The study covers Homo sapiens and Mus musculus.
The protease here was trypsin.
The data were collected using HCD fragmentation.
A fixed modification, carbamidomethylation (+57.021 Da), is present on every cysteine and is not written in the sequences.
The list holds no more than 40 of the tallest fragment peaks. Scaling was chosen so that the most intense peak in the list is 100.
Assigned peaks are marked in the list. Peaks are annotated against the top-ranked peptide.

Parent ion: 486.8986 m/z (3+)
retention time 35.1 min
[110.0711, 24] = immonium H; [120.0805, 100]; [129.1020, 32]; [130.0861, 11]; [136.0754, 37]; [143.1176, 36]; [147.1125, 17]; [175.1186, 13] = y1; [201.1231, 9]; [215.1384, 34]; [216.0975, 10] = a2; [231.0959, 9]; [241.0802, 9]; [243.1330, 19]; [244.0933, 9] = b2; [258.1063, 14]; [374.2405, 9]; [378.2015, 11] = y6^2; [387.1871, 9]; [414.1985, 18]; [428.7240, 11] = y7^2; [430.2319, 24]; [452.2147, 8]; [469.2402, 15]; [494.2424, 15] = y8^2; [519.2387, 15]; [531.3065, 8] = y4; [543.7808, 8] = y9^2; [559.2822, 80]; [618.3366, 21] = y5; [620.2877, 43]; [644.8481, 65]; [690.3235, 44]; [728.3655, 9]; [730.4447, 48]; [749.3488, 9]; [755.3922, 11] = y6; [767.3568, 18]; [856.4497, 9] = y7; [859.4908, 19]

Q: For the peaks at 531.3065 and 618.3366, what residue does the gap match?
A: Difference 87.0301, in line with serine (S) (residue mass 87.0320).

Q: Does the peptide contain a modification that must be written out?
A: No, none to report.

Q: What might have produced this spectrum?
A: NEEVMTHSGLWR (confidence 0.99)

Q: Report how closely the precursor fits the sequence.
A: The theoretical value, m/z 486.8980, yields a relative error of +1.2 ppm.